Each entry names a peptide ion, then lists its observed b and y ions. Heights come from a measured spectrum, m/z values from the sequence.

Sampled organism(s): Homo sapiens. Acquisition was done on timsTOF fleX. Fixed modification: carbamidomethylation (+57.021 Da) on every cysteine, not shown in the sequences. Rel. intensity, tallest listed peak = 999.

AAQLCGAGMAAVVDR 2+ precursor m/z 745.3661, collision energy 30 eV
mass 271.140, relInt 330, annotation b3
mass 290.146, relInt 611, annotation y2
mass 384.224, relInt 999, annotation b4
mass 389.214, relInt 264, annotation y3
mass 488.283, relInt 322, annotation y4
mass 544.255, relInt 347, annotation b5
mass 559.320, relInt 198, annotation y5
mass 601.276, relInt 471, annotation b6
mass 630.357, relInt 842, annotation y6
mass 672.313, relInt 528, annotation b7
mass 729.335, relInt 495, annotation b8
mass 761.397, relInt 182, annotation y7
mass 818.419, relInt 503, annotation y8
mass 860.375, relInt 446, annotation b9
mass 889.456, relInt 74, annotation y9
mass 931.412, relInt 570, annotation b10
mass 946.477, relInt 487, annotation y10
mass 1101.518, relInt 157, annotation b12
mass 1106.508, relInt 413, annotation y11
mass 1219.592, relInt 446, annotation y12
mass 1315.613, relInt 74, annotation b14

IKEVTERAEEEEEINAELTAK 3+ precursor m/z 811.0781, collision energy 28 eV
mass 371.229, relInt 653, annotation b3
mass 528.788, relInt 999, annotation b9²⁺
mass 561.324, relInt 181, annotation y5
mass 571.345, relInt 283, annotation b5
mass 700.388, relInt 511, annotation b6
mass 746.404, relInt 684, annotation y7
mass 843.415, relInt 889, annotation b14²⁺
mass 859.488, relInt 220, annotation y8
mass 930.945, relInt 645, annotation y16²⁺
mass 981.469, relInt 393, annotation y17²⁺
mass 988.531, relInt 71, annotation y9
mass 1095.524, relInt 464, annotation y19²⁺
mass 1117.573, relInt 378, annotation y10
mass 1143.061, relInt 417, annotation b20²⁺

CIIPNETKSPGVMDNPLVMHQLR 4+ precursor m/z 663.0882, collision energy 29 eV
mass 274.122, relInt 333, annotation b2
mass 387.206, relInt 338, annotation b3
mass 416.262, relInt 680, annotation y3
mass 478.747, relInt 569, annotation b8²⁺
mass 484.259, relInt 217, annotation b4
mass 497.287, relInt 819, annotation y8²⁺
mass 522.263, relInt 282, annotation b9²⁺
mass 553.320, relInt 180, annotation y4
mass 554.308, relInt 375, annotation y9²⁺
mass 677.342, relInt 407, annotation y11²⁺
mass 684.361, relInt 999, annotation y5
mass 726.876, relInt 439, annotation y12²⁺
mass 727.344, relInt 236, annotation b6
mass 755.387, relInt 273, annotation y13²⁺
mass 783.429, relInt 347, annotation y6
mass 803.913, relInt 278, annotation y14²⁺
mass 828.392, relInt 102, annotation b7
mass 828.890, relInt 245, annotation b15²⁺
mass 847.429, relInt 500, annotation y15²⁺
mass 896.513, relInt 139, annotation y7
mass 956.487, relInt 273, annotation b8
mass 983.492, relInt 116, annotation b18²⁺
mass 993.566, relInt 324, annotation y8

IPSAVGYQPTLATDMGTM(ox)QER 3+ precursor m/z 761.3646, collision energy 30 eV
mass 304.162, relInt 251, annotation y2
mass 432.220, relInt 218, annotation y3
mass 434.686, relInt 339, annotation y7²⁺
mass 468.282, relInt 349, annotation b5
mass 492.200, relInt 464, annotation y8²⁺
mass 525.303, relInt 502, annotation b6
mass 542.724, relInt 377, annotation y9²⁺
mass 578.242, relInt 420, annotation y10²⁺
mass 579.255, relInt 344, annotation y4
mass 634.784, relInt 502, annotation y11²⁺
mass 680.303, relInt 388, annotation y5
mass 688.366, relInt 453, annotation b7
mass 733.834, relInt 339, annotation y13²⁺
mass 737.325, relInt 328, annotation y6
mass 816.425, relInt 999, annotation b8
mass 868.365, relInt 879, annotation y7
mass 907.906, relInt 371, annotation y16²⁺
mass 983.392, relInt 120, annotation y8
mass 1014.525, relInt 229, annotation b10
mass 1084.440, relInt 218, annotation y9
mass 1127.609, relInt 169, annotation b11
mass 1155.477, relInt 420, annotation y10
mass 1198.647, relInt 109, annotation b12
mass 1268.561, relInt 289, annotation y11
mass 1369.609, relInt 279, annotation y12
mass 1414.721, relInt 475, annotation b14
mass 1466.661, relInt 120, annotation y13

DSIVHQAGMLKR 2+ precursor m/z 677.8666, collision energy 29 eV
mass 316.150, relInt 639, annotation b3
mass 415.219, relInt 576, annotation b4
mass 552.278, relInt 450, annotation b5
mass 604.360, relInt 792, annotation y5
mass 675.397, relInt 999, annotation y6
mass 680.336, relInt 495, annotation b6
mass 751.373, relInt 90, annotation b7
mass 803.456, relInt 828, annotation y7
mass 940.515, relInt 414, annotation y8
mass 1039.583, relInt 531, annotation y9
mass 1052.519, relInt 198, annotation b10

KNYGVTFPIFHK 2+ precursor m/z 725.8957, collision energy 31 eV
mass 243.145, relInt 189, annotation b2
mass 406.208, relInt 613, annotation b3
mass 431.240, relInt 500, annotation y3
mass 544.324, relInt 358, annotation y4
mass 562.298, relInt 386, annotation b5
mass 641.377, relInt 999, annotation y5
mass 663.346, relInt 245, annotation b6
mass 788.445, relInt 886, annotation y6
mass 810.414, relInt 471, annotation b7
mass 889.493, relInt 556, annotation y7
mass 988.561, relInt 311, annotation y8
mass 1020.551, relInt 434, annotation b9
mass 1045.583, relInt 679, annotation y9
mass 1167.620, relInt 377, annotation b10
mass 1208.646, relInt 858, annotation y10
mass 1304.679, relInt 829, annotation b11
mass 1322.689, relInt 94, annotation y11

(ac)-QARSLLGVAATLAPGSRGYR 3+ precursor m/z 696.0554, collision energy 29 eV
mass 485.247, relInt 417, annotation b4
mass 610.331, relInt 549, annotation y12²⁺
mass 688.376, relInt 589, annotation y14²⁺
mass 695.358, relInt 430, annotation y6
mass 744.918, relInt 463, annotation y15²⁺
mass 801.460, relInt 60, annotation y16²⁺
mass 844.976, relInt 331, annotation y17²⁺
mass 976.532, relInt 999, annotation y9

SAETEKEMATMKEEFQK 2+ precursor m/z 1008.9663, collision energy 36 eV
mass 422.240, relInt 999, annotation y3
mass 518.209, relInt 784, annotation b5
mass 551.282, relInt 311, annotation y4
mass 680.325, relInt 473, annotation y5
mass 906.387, relInt 784, annotation b8
mass 977.424, relInt 698, annotation b9
mass 1371.628, relInt 226, annotation y11

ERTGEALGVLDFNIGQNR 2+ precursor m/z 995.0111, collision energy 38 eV
mass 701.369, relInt 239, annotation y6
mass 848.437, relInt 579, annotation y7
mass 913.474, relInt 999, annotation b9
mass 963.464, relInt 434, annotation y8
mass 1026.558, relInt 818, annotation b10
mass 1076.548, relInt 210, annotation y9
mass 1141.585, relInt 348, annotation b11
mass 1288.653, relInt 340, annotation b12

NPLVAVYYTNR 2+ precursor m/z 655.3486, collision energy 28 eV
mass 325.187, relInt 999, annotation b3
mass 424.255, relInt 122, annotation b4
mass 495.293, relInt 277, annotation b5
mass 553.273, relInt 554, annotation y4
mass 594.361, relInt 358, annotation b6
mass 716.336, relInt 216, annotation y5
mass 815.405, relInt 175, annotation y6
mass 886.442, relInt 506, annotation y7
mass 920.488, relInt 310, annotation b8
mass 985.510, relInt 594, annotation y8

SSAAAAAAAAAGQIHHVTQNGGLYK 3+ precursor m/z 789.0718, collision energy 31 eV
mass 317.146, relInt 455, annotation b4
mass 459.220, relInt 528, annotation b6
mass 530.257, relInt 187, annotation b7
mass 601.294, relInt 634, annotation b8
mass 651.346, relInt 585, annotation y6
mass 672.331, relInt 560, annotation b9
mass 743.368, relInt 447, annotation b10
mass 814.405, relInt 390, annotation b11
mass 882.961, relInt 999, annotation y17²⁺
mass 918.479, relInt 455, annotation y18²⁺
mass 953.998, relInt 463, annotation y19²⁺
mass 989.516, relInt 463, annotation y20²⁺
mass 1025.035, relInt 658, annotation y21²⁺

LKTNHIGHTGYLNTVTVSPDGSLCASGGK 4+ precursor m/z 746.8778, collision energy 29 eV
mass 346.673, relInt 533, annotation y7²⁺
mass 348.188, relInt 243, annotation y4
mass 419.225, relInt 300, annotation y5
mass 524.740, relInt 623, annotation y11²⁺
mass 568.256, relInt 999, annotation y12²⁺
mass 579.255, relInt 205, annotation y6
mass 692.340, relInt 576, annotation y7
mass 725.383, relInt 371, annotation b13²⁺
mass 775.907, relInt 557, annotation b14²⁺
mass 825.442, relInt 281, annotation b15²⁺
mass 836.393, relInt 214, annotation y9
mass 875.965, relInt 309, annotation b16²⁺
mass 925.500, relInt 328, annotation b17²⁺
mass 951.420, relInt 385, annotation y10
mass 969.016, relInt 238, annotation b18²⁺
mass 1048.473, relInt 476, annotation y11
mass 1075.055, relInt 209, annotation b20²⁺
mass 1135.505, relInt 162, annotation y12
mass 1222.633, relInt 233, annotation b11
mass 1335.621, relInt 243, annotation y14
mass 1550.807, relInt 257, annotation b14